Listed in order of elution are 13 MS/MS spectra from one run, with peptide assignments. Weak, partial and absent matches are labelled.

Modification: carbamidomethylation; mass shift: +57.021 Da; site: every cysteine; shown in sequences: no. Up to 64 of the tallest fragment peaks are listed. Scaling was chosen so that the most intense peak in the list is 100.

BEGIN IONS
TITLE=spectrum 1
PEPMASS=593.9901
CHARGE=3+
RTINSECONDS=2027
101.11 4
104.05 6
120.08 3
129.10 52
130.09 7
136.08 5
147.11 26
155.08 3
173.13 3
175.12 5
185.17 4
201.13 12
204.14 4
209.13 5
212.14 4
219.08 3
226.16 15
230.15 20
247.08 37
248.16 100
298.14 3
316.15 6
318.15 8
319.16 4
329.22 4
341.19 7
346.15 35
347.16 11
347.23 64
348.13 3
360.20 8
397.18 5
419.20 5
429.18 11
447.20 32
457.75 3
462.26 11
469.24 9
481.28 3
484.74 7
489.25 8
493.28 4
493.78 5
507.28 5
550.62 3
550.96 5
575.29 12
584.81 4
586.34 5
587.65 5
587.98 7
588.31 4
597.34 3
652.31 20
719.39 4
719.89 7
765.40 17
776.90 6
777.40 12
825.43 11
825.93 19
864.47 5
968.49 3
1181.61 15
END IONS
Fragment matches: 101.11 (a1) | 136.08 (immonium Y) | 175.12 (y1) | 209.13 (b2-NH3) | 226.16 (b2) | 318.15 (y5-NH3++) | 341.19 (b3) | 360.20 (y3) | 457.75 (b9++) | 469.24 (b5) | 489.25 (y4) | 507.28 (b10++) | 550.62 (y15+++) | 550.96 (y15+++ M+1) | 587.65 (p-NH3+++) | 587.98 (p-NH3+++ M+1) | 597.34 (b6) | 652.31 (y5) | 719.39 (y13++) | 719.89 (y13++ M+1) | 765.40 (y6) | 776.90 (y14++) | 777.40 (y14++ M+1) | 825.43 (y15++) | 825.93 (y15++ M+1) | 864.47 (y7) | 1181.61 (y10)
Candidates, best first:
#1 KPN(deam)GAKPGYVIYEGQR selected as M+2 (confidence 0.90)
PTMs: deamidation on N3
Share of listed intensity explained: 30%
Source protein: Rqc2 homolog RqcH (rqcH, A0AAW9JNA7)

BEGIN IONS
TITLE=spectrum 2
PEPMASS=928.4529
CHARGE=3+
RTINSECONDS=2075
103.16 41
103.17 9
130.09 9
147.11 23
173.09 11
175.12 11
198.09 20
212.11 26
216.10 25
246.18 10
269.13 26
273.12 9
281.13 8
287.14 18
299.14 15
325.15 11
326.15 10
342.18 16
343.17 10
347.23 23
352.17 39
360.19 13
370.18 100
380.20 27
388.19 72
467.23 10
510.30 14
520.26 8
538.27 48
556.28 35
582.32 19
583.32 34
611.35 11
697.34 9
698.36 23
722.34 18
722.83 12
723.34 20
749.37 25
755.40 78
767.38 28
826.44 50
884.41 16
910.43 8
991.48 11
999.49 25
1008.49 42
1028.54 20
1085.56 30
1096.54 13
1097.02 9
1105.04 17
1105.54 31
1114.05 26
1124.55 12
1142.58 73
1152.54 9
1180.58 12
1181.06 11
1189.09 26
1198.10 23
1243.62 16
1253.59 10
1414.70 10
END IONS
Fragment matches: 130.09 (y1-NH3) | 147.11 (y1) | 173.09 (internal TA) | 198.09 (b3-H2O) | 212.11 (internal PN) | 216.10 (b3) | 246.18 (y2) | 269.13 (b4-H2O) | 273.12 (internal TGN) | 287.14 (b4) | 347.23 (y3) | 360.19 (a5) | 370.18 (b5-H2O) | 380.20 (internal PAPN) | 388.19 (b5) | 467.23 (b6-H2O) | 510.30 (y4) | 538.27 (b7-H2O) | 556.28 (b7) | 611.35 (y5) | 749.37 (b9-H2O) | 755.40 (y7) | 767.38 (b9) | 826.44 (y8) | 999.49 (y22-H2O++) | 1008.49 (y22++) | 1028.54 (y10) | 1085.56 (y11) | 1105.04 (y24-H2O++) | 1105.54 (y24-NH3++) | 1114.05 (y24++) | 1142.58 (y12) | 1198.10 (y26++) | 1243.62 (y13) | 1414.70 (y15)
Candidates, best first:
#1 GGTATPAPNPGTGSTTGNTGGTTAGSTYTVK selected as M+1 (confidence 0.99)
PTMs: none
Share of listed intensity explained: 70%
Source protein: Peptidoglycan hydrolase (RAK27_15350, A0AAW9KA68)

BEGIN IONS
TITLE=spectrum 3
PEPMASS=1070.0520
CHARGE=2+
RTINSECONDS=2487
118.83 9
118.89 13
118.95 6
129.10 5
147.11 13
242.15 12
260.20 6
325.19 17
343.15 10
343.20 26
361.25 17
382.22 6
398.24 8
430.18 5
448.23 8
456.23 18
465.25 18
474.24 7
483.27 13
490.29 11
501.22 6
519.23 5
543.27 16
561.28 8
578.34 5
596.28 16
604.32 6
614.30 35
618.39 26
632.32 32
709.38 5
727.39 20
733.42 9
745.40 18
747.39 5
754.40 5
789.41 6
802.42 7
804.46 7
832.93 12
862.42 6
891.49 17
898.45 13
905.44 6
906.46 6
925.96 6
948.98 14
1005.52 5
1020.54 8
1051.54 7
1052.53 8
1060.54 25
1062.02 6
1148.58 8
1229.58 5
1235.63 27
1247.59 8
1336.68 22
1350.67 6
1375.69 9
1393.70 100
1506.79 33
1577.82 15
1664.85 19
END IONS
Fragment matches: 129.10 (y1-H2O) | 147.11 (y1) | 242.15 (b3) | 260.20 (y2) | 325.19 (b4-H2O) | 343.20 (b4) | 361.25 (y3) | 456.23 (b5-H2O) | 474.24 (b5) | 490.29 (y4) | 543.27 (b6-H2O) | 561.28 (b6) | 604.32 (a7) | 614.30 (b7-H2O) | 618.39 (y5) | 632.32 (b7) | 727.39 (b8-H2O) | 733.42 (y6) | 745.40 (b8) | 789.41 (y15++) | 802.42 (b9) | 804.46 (y7) | 832.93 (y16++) | 891.49 (y8) | 898.45 (y17++) | 948.98 (y18++) | 1005.52 (y19++) | 1020.54 (y9) | 1060.54 (p-H2O++) | 1235.63 (y11) | 1336.68 (y12) | 1375.69 (y13-H2O) | 1393.70 (y13) | 1506.79 (y14) | 1577.82 (y15) | 1664.85 (y16)
Candidates, best first:
#1 GALTMSAIGTSQESADKETIK selected as M+1 (confidence 0.99)
PTMs: none
Share of listed intensity explained: 75%
Source protein: Haloacid dehalogenase-like hydrolase (RAK27_14195, A0AAW9KCF9)

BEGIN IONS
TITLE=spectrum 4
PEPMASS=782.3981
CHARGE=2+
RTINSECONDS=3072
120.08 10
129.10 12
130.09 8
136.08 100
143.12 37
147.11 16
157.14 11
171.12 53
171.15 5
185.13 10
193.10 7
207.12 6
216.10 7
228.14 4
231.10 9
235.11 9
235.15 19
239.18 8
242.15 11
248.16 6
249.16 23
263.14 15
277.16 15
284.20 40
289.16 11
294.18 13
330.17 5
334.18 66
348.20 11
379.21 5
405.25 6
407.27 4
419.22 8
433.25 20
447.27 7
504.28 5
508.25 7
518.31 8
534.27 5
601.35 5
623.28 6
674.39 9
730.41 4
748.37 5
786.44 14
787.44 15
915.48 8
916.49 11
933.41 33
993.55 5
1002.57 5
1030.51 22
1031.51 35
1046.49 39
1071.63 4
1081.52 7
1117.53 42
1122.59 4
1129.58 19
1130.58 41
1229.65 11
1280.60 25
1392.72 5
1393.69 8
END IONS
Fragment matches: 129.10 (y1-H2O) | 130.09 (y1-NH3) | 136.08 (immonium Y) | 143.12 (a2) | 147.11 (y1) | 157.14 (internal AI-CO) | 171.12 (b2) | 185.13 (internal AI) | 207.12 (internal YA-CO) | 235.11 (internal YA) | 248.16 (y2) | 249.16 (internal LY-CO) | 277.16 (internal LY) | 284.20 (b3) | 348.20 (internal LYA) | 379.21 (y3) | 447.27 (b4) | 508.25 (y4) | 518.31 (b5) | 623.28 (y5) | 933.41 (y9) | 1046.49 (y10) | 1117.53 (y11) | 1280.60 (y12) | 1393.69 (y13)
Candidates, best first:
#1 AVLYAIN(-nh3)GGVDEMTK (confidence 0.70)

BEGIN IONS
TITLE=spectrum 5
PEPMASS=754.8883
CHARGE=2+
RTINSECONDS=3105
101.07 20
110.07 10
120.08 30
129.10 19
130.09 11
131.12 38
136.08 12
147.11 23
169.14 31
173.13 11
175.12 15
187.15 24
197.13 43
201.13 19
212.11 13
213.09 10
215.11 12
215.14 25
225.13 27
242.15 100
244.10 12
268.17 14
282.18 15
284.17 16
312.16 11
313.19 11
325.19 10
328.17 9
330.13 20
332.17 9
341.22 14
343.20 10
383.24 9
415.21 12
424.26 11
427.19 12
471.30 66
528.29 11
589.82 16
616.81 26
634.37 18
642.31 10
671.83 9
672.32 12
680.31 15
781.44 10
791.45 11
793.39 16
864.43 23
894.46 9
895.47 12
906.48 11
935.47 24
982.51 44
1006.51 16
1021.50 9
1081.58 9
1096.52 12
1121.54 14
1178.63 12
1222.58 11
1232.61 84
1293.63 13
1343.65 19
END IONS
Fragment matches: 120.08 (immonium F) | 129.10 (y1-H2O) | 130.09 (y1-NH3) | 136.08 (immonium Y) | 147.11 (y1) | 215.11 (b2) | 312.16 (internal DPV) | 325.19 (internal PNL) | 330.13 (b3) | 427.19 (b4) | 471.30 (y4) | 589.82 (y10++) | 634.37 (y5) | 781.44 (y6) | 895.47 (y7) | 982.51 (y8) | 1081.58 (y9) | 1178.63 (y10) | 1343.65 (b12-H2O)
Candidates, best first:
#1 VDDPVSNFYPNLK selected as M+1 (confidence 0.99)
PTMs: none
Share of listed intensity explained: 30%
Source protein: Serine hydrolase (RAK27_01975, A0AAW9JZ55)

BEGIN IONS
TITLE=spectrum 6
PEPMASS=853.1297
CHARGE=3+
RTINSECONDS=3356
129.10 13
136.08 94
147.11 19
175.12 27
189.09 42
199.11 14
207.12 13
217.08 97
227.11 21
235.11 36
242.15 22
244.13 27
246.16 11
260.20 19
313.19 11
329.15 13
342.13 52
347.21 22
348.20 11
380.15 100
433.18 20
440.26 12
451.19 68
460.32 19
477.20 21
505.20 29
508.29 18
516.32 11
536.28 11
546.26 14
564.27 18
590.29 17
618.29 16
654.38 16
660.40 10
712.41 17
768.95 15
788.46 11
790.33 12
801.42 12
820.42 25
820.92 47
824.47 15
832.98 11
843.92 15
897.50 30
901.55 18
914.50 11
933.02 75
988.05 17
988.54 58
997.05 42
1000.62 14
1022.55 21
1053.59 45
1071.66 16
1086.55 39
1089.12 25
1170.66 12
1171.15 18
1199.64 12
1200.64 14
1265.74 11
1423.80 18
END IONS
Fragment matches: 129.10 (y1-H2O) | 136.08 (immonium Y) | 147.11 (y1) | 189.09 (a2) | 207.12 (internal YA-CO) | 217.08 (b2) | 235.11 (internal YA) | 242.15 (internal LQ) | 260.20 (y2) | 313.19 (internal ALQ) | 329.15 (internal QAE) | 348.20 (internal YAL) | 380.15 (b3) | 433.18 (b4-H2O) | 451.19 (b4) | 460.32 (y4) | 536.28 (a5) | 546.26 (b5-H2O) | 564.27 (b5) | 660.40 (y6) | 712.41 (y14++) | 768.95 (y15++) | 788.46 (y7) | 824.47 (y16-NH3++) | 832.98 (y16++) | 897.50 (y17++) | 901.55 (y8) | 933.02 (y18++) | 988.05 (y19-H2O++) | 988.54 (y19-NH3++) | 997.05 (y19++) | 1000.62 (y9) | 1053.59 (y20++) | 1071.66 (y10) | 1089.12 (y21++) | 1170.66 (y22++) | 1171.15 (y22++ M+1) | 1265.74 (y12) | 1423.80 (y14)
Candidates, best first:
#1 SEYALQAEQLGTGHAVLQAESLLK selected as M+1 (confidence 0.99)
PTMs: none
Share of listed intensity explained: 68%
Source protein: Bifunctional protein GlmU (glmU, A0AAW9JRB1)

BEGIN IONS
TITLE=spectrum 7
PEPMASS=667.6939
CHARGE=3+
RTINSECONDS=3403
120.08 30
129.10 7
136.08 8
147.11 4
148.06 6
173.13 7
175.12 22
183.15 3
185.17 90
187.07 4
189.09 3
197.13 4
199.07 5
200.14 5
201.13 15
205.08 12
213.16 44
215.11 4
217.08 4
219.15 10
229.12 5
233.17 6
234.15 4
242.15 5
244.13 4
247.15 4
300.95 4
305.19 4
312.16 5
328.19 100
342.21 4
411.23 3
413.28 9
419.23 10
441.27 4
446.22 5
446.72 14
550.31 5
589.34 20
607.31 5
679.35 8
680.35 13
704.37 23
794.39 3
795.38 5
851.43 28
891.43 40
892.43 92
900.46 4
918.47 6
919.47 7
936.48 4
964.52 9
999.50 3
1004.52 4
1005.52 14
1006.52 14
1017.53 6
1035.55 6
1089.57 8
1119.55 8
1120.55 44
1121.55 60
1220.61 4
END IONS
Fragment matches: 120.08 (immonium F) | 129.10 (y1-H2O) | 136.08 (immonium Y) | 147.11 (y1) | 189.09 (a2) | 199.07 (b2-H2O) | 217.08 (b2) | 234.15 (y2) | 305.19 (y3) | 312.16 (b3-H2O) | 411.23 (b4-H2O) | 419.23 (y4) | 589.34 (y6) | 704.37 (y7) | 851.43 (y8) | 918.47 (b8-H2O) | 919.47 (b8-H2O M+1) | 936.48 (b8) | 964.52 (y9) | 1017.53 (b9-H2O) | 1035.55 (b9)
Candidates, best first:
#1 ESLVDKYTVIFDGINASK selected as M+2 (confidence 0.99)
PTMs: none
Share of listed intensity explained: 21%
Source protein: Penicillin-binding transpeptidase domain-containing protein (RAK27_00965, A0AAW9JLF4)

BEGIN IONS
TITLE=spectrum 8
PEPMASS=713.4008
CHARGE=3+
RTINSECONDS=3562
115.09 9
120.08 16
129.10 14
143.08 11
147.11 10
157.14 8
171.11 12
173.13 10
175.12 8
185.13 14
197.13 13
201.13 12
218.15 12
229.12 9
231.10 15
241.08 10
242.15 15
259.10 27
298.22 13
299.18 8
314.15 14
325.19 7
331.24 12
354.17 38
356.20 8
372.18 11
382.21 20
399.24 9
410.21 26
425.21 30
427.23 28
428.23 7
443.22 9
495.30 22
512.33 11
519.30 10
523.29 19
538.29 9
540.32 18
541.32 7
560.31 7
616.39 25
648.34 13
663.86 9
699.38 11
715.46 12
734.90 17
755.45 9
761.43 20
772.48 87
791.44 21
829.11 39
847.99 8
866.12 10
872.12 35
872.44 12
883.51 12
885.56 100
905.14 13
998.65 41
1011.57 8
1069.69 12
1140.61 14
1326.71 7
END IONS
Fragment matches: 129.10 (y1-H2O) | 147.11 (y1) | 201.13 (y2-NH3) | 218.15 (y2) | 231.10 (a2) | 241.08 (b2-H2O) | 259.10 (b2) | 298.22 (internal LAI) | 331.24 (y3) | 354.17 (b3-H2O) | 372.18 (b3) | 425.21 (b4-H2O) | 443.22 (b4) | 538.29 (b5-H2O) | 663.86 (y12++) | 699.38 (y13++) | 734.90 (y14++) | 755.45 (y7) | 791.44 (y15++) | 847.99 (y16++) | 883.51 (y8) | 1011.57 (y9) | 1140.61 (y10) | 1326.71 (y12)
Candidates, best first:
#1 EELAILAASVEQQSSHILAK selected as M+1 (confidence 0.99)
PTMs: none
Share of listed intensity explained: 31%
Source protein: Cd(2+)-exporting ATPase (RAK27_01895, A0AAW9K528)

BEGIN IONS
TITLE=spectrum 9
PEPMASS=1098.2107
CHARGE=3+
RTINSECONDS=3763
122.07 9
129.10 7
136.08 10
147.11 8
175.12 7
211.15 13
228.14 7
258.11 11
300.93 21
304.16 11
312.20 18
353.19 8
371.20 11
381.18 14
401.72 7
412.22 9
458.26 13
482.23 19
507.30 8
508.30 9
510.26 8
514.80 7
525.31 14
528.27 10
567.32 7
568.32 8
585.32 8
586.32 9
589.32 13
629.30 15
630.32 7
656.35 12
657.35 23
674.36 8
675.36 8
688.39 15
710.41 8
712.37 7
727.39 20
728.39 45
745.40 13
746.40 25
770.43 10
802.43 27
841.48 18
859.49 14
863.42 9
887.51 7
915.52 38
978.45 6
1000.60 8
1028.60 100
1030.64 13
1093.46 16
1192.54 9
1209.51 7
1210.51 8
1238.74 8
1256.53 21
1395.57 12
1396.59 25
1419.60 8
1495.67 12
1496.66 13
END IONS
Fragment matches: 129.10 (y1-H2O) | 136.08 (immonium Y) | 147.11 (y1) | 312.20 (internal PLT) | 401.72 (b7++) | 458.26 (b8++) | 482.23 (y4) | 514.80 (b9++) | 528.27 (internal PLTSE) | 589.32 (b5) | 629.30 (y5) | 688.39 (b6) | 802.43 (b7) | 915.52 (b8) | 1028.60 (b9) | 1093.46 (y9) | 1238.74 (b11) | 1256.53 (y10) | 1419.60 (y11)
Candidates, best first:
#1 RADFVVNILPLTSETTNYYDDSFFTSM(ox)K selected as M+2 (confidence 0.85)
PTMs: oxidation on M27
Share of listed intensity explained: 40%
Source protein: Phosphoglycerate dehydrogenase (RAK27_02710, A0AAW9JXY9)

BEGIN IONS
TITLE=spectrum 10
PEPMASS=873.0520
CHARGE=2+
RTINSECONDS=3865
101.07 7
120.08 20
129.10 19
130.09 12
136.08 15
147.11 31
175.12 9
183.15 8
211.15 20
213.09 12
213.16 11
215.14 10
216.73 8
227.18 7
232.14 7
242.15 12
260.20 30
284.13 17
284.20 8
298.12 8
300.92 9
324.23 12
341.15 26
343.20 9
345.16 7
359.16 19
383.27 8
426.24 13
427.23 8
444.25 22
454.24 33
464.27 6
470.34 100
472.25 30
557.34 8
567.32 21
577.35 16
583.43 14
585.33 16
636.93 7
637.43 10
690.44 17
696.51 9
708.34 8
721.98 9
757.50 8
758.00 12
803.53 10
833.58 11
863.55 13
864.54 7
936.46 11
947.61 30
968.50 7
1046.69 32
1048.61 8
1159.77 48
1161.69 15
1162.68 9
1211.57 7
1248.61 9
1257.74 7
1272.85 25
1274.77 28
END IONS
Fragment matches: 129.10 (y1-H2O) | 130.09 (y1-NH3) | 147.11 (y1) | 183.15 (internal LP-CO) | 211.15 (internal LP) | 213.09 (b2-H2O) | 213.16 (internal LV) | 227.18 (internal LI) | 242.15 (internal AGL) | 260.20 (y2) | 284.13 (b3-H2O) | 284.20 (internal GLI) | 324.23 (internal LLP) | 341.15 (b4-H2O) | 343.20 (internal TAGL) | 359.16 (b4) | 444.25 (a5) | 454.24 (b5-H2O) | 464.27 (internal LVNH) | 470.34 (y4) | 472.25 (b5) | 557.34 (a6) | 567.32 (b6-H2O) | 583.43 (y5) | 585.33 (b6) | 636.93 (y11++) | 637.43 (y11++ M+1) | 696.51 (y6) | 721.98 (y13++) | 757.50 (y14++) | 758.00 (y14++ M+1) | 863.55 (p-H2O++) | 947.61 (y8) | 1046.69 (y9) | 1159.77 (y10) | 1257.74 (b12-NH3) | 1272.85 (y11) | 1274.77 (b12)
Candidates, best first:
#1 ETAGLILVNHLLPLIK selected as M+1 (confidence 0.99)
PTMs: none
Share of listed intensity explained: 74%
Source protein: o-succinylbenzoate synthase (menC, A0AAW9K318)

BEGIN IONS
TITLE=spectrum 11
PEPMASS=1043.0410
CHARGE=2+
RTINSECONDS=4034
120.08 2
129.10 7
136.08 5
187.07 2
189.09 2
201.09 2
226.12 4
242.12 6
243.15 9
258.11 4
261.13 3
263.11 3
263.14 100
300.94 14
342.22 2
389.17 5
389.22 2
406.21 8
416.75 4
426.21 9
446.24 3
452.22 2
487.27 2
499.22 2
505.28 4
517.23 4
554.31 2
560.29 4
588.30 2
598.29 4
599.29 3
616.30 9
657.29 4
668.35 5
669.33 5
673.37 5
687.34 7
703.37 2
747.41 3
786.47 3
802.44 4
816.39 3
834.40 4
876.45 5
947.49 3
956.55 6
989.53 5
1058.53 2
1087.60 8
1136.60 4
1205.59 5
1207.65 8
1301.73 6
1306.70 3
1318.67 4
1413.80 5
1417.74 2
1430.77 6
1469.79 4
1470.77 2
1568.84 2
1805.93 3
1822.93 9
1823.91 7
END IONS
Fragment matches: 120.08 (immonium F) | 136.08 (immonium Y) | 189.09 (b2) | 201.09 (internal AE) | 242.12 (b3-H2O) | 243.15 (internal NK) | 258.11 (internal EQ) | 261.13 (internal YP) | 263.14 (y2) | 342.22 (internal VNK) | 389.17 (b4) | 389.22 (internal KYP) | 406.21 (internal NKY) | 426.21 (y3) | 499.22 (b5-H2O) | 505.28 (internal VNKY) | 517.23 (b5) | 554.31 (y4) | 598.29 (b6-H2O) | 616.30 (b6) | 668.35 (y5) | 669.33 (b7-H2O) | 687.34 (b7) | 816.39 (b8-H2O) | 834.40 (b8) | 947.49 (b9) | 1058.53 (b10-H2O) | 1205.59 (b11) | 1318.67 (b12) | 1417.74 (b13) | 1469.79 (y12) | 1568.84 (y13) | 1805.93 (b16-NH3) | 1822.93 (b16)
Candidates, best first:
#1 TSAEQVAFLEELVNKYPF (confidence 0.99)
PTMs: none
Mass error: +10.0 ppm
Share of listed intensity explained: 64%
Source protein: Enolase (eno, A0AAW9JYH5)

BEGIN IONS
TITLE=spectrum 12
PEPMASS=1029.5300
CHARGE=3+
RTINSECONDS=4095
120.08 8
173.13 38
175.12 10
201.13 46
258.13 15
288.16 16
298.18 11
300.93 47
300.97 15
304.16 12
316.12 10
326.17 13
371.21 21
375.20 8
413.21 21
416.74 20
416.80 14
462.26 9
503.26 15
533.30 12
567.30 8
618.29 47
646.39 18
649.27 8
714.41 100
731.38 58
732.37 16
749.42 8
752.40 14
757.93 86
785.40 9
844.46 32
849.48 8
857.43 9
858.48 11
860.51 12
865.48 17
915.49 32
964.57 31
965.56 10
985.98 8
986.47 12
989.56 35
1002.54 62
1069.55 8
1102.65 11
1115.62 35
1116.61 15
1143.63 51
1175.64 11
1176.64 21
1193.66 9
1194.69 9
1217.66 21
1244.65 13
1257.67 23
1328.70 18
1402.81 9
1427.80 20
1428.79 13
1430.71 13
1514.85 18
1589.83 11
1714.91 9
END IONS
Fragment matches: 120.08 (immonium F) | 175.12 (y1) | 304.16 (y2) | 316.12 (internal EEG) | 375.20 (y3) | 503.26 (y4) | 533.30 (b10++) | 618.29 (y5) | 731.38 (y6) | 752.40 (b7) | 844.46 (y7) | 865.48 (b8) | 915.49 (y8) | 985.98 (b18++) | 986.47 (b18++ M+1) | 1002.54 (y9) | 1115.62 (y10) | 1175.64 (b11-H2O) | 1176.64 (b11-NH3) | 1193.66 (b11) | 1244.65 (y11) | 1430.71 (y13)
Candidates, best first:
#1 LIHTATDIVTQGFEEGEELSAILDQAER selected as M+1 (confidence 0.98)
PTMs: none
Share of listed intensity explained: 34%
Source protein: Replicative DNA helicase (dnaB, A0AAW9K1Z6)

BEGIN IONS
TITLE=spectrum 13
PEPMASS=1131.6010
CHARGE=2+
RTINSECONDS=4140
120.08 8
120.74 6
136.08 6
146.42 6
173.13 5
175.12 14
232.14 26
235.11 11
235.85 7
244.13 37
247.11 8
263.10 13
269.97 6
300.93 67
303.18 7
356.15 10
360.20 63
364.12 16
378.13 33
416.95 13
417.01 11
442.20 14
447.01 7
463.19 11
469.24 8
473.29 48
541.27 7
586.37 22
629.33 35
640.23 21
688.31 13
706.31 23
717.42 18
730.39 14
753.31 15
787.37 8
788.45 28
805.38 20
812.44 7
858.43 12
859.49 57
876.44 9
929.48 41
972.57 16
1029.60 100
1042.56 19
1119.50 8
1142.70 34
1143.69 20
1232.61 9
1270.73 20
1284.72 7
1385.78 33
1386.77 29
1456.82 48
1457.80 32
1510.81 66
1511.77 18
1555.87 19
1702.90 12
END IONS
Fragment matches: 175.12 (y1) | 232.14 (y2) | 244.13 (b3) | 247.11 (internal M(ox)V) | 303.18 (y3) | 360.20 (y4) | 364.12 (internal SEM(ox)) | 463.19 (internal VSEM(ox)) | 473.29 (y5) | 541.27 (b6-H2O) | 586.37 (y6) | 688.31 (b7-H2O) | 706.31 (b7) | 717.42 (y7) | 787.37 (b8-H2O) | 788.45 (y8) | 805.38 (b8) | 859.49 (y9) | 876.44 (b9) | 972.57 (y10) | 1029.60 (y11) | 1119.50 (b11) | 1142.70 (y12) | 1232.61 (b12) | 1270.73 (y13) | 1385.78 (y14) | 1456.82 (y15) | 1555.87 (y16) | 1702.90 (y17)
Candidates, best first:
#1 SGVVSEM(ox)VADQLGIAAMILGAGR selected as M+1 (confidence 0.99)
PTMs: oxidation on M7
Share of listed intensity explained: 57%
Source protein: Pyrimidine-nucleoside phosphorylase (RAK27_09365, A0AAW9JZE4)

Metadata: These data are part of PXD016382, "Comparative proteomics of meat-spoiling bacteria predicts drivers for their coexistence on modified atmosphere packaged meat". The sample: material: bacterial cells; medium: meat simulation medium; time: exponential growth phase. The peptides result from digestion with trypsin. Mass spectrometer: Q Exactive HF-X. Fragmentation method: HCD.